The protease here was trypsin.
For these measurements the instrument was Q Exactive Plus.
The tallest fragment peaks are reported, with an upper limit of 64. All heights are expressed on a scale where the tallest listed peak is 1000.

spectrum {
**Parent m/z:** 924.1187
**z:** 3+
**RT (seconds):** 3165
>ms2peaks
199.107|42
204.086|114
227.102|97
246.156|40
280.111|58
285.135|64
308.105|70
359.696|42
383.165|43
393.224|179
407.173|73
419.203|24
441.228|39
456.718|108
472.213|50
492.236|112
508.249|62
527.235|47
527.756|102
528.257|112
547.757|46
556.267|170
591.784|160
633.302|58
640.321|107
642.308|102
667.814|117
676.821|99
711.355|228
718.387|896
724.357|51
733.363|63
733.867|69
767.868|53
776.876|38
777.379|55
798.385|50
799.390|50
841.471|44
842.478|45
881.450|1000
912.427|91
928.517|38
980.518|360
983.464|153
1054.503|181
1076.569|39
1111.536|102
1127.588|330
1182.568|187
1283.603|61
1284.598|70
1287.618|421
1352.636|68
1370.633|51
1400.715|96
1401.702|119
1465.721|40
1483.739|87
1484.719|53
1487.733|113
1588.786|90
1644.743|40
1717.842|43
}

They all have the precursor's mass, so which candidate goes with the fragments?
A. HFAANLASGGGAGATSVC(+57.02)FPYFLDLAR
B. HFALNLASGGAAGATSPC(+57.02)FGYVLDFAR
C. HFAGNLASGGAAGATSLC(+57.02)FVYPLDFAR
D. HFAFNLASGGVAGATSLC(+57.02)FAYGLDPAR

Candidate C, HFAGNLASGGAAGATSLC(+57.02)FVYPLDFAR. The matched b and y ions number 16 for A, 4 for B, 32 for C and 3 for D.

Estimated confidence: 0.99
Peak assignments:
ion	m/z
y(2)	246.16
y(3)	393.22
y(4)	508.25
y(6)	718.39
y(6)(2+)	359.70
y(7)	881.45
y(7)(2+)	441.23
y(8)	980.52
y(9)	1127.59
y(10)	1287.62
y(11)	1400.72
y(12)	1487.73
y(13)	1588.79
b(2)	285.14
b(5)	527.24
b(6)	640.32
b(7)	711.36
b(8)	798.39
b(10)	912.43
b(10)(2+)	456.72
b(11)	983.46
b(11)(2+)	492.24
b(12)	1054.50
b(12)(2+)	527.76
b(13)	1111.54
b(13)(2+)	556.27
b(14)	1182.57
b(14)(2+)	591.78
b(15)	1283.60
b(15)(2+)	642.31
b(16)	1370.63
b(17)	1483.74
b(9)-H2O(2+)	419.20
b(13)-NH3(2+)	547.76
b(15)-H2O(2+)	633.30
b(16)-H2O	1352.64
b(16)-H2O(2+)	676.82
b(17)-H2O	1465.72
b(17)-H2O(2+)	733.36
internal-C(+57.02)F-CO	280.11
internal-C(+57.02)F	308.11
internal-C(+57.02)FV	407.17
b(12)(2+)+i	528.26
b(17)-H2O(2+)+i	733.87
b(8)+i	799.39
b(15)+i	1284.60